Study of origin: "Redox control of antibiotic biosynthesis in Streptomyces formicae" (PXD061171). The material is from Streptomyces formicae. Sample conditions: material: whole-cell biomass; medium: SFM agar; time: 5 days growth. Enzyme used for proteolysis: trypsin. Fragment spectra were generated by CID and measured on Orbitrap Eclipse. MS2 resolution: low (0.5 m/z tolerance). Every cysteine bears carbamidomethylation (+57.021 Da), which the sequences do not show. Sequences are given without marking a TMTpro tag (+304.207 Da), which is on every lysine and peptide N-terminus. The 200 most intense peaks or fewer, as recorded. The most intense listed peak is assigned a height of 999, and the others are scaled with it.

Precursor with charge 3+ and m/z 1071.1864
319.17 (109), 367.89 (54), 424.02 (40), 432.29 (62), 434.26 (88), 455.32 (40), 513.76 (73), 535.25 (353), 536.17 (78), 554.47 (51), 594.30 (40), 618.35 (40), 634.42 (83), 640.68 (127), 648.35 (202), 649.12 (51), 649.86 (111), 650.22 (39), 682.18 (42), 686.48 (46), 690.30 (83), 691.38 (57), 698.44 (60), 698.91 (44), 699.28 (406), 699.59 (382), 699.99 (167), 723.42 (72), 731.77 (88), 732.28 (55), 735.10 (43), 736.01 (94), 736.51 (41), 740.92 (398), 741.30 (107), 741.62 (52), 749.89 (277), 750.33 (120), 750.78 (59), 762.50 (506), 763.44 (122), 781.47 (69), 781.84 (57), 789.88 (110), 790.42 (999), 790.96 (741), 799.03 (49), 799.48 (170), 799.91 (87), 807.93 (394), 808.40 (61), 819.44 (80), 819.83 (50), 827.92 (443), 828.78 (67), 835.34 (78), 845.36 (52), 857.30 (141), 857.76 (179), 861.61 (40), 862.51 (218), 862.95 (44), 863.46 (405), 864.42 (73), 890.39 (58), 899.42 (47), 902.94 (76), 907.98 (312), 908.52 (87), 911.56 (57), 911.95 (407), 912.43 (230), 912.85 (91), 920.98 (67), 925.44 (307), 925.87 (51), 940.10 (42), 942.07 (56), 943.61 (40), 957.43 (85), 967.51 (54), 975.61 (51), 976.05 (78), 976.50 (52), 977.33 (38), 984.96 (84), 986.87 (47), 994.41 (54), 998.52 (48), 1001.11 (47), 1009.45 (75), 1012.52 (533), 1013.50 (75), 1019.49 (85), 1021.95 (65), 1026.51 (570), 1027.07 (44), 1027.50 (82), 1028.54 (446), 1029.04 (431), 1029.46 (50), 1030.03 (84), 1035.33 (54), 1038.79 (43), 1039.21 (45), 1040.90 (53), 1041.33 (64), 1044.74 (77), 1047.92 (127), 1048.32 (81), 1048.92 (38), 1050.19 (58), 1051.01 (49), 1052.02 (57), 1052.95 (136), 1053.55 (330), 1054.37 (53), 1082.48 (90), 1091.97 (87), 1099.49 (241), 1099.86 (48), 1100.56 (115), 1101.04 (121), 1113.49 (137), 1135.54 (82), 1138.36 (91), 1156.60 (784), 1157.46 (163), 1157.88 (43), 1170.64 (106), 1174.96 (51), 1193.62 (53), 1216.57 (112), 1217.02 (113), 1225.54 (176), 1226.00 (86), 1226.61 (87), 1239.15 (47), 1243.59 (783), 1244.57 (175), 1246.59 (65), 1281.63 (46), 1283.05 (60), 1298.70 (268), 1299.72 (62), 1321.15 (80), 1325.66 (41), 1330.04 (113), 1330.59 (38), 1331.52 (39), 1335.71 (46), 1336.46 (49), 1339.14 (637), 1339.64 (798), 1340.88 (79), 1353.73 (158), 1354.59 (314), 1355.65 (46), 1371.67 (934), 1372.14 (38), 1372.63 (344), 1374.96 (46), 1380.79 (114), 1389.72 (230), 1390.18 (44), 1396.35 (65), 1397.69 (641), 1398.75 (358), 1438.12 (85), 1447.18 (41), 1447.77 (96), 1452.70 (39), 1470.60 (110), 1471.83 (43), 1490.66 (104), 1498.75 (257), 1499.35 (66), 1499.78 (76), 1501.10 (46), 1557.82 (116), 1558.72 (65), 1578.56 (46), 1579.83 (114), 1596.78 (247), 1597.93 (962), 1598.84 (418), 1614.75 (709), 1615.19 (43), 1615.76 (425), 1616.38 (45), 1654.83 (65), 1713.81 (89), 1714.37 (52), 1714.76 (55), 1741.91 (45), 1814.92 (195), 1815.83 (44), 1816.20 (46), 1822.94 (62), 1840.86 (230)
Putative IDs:
  GTGNTQYSGQVTVGSVQSGSSYNLTDSGR	secure, 99%
PTMs: only the fixed ones
Theoretical neutral mass: 3210.5350 Da
Mass error: +0.7 ppm
Bond coverage: 24 of 28
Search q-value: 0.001
Order not fixed by the main ion series: G1-N4, G28-R29
Assignments:
ion	m/z
y(3)+	319.17
y(4)+	434.26
y(5)+	535.25
y(5)+ M+1	536.17
b(4)+	634.42
y(6)+	648.35
y(14)++	736.01
y(7)+	762.50
y(7)+ M+1	763.44
y(16)++	807.93
b(14)++	827.92
y(17)++	857.76
b(15)-H2O++	862.51
b(6)+	863.46
b(6)+ M+1	864.42
y(18)++	907.98
b(16)-H2O++	911.95
y(8)+	925.44
y(19)++	957.43
b(17)++	984.96
y(9)+	1012.52
y(9)+ M+1	1013.50
b(7)+	1026.51
b(18)++	1028.54
y(21)++	1050.19
y(10)-NH3+	1082.48
y(10)+	1099.49
b(20)++	1101.04
b(8)+	1113.49
y(11)+	1156.60
y(11)+ M+1	1157.46
b(9)+	1170.64
y(12)-H2O+ or b(22)++	1225.54
y(24)++	1239.15
y(12)+	1243.59
y(12)+ M+1	1244.57
b(10)+	1298.70
b(10)+ M+1	1299.72
b(24)++	1339.64
y(13)-H2O+	1353.73
y(13)-NH3+	1354.59
y(13)-NH3+ M+1	1355.65
y(13)+	1371.67
b(25)-H2O++ or b(11)-NH3+	1380.79
b(25)++	1389.72
b(11)+	1397.69
b(11)+ M+1	1398.75
y(14)+	1470.60
b(27)++	1490.66
b(12)+	1498.75
y(15)+	1557.82
y(15)+ M+1	1558.72
b(13)-H2O+	1579.83
y(16)-H2O+	1596.78
b(13)+	1597.93
b(13)+ M+1	1598.84
y(16)+	1614.75
b(14)+	1654.83
y(17)+	1713.81
b(15)+	1741.91
y(18)+	1814.92
y(18)+ M+1	1815.83
b(16)-H2O+	1822.94
b(16)+	1840.86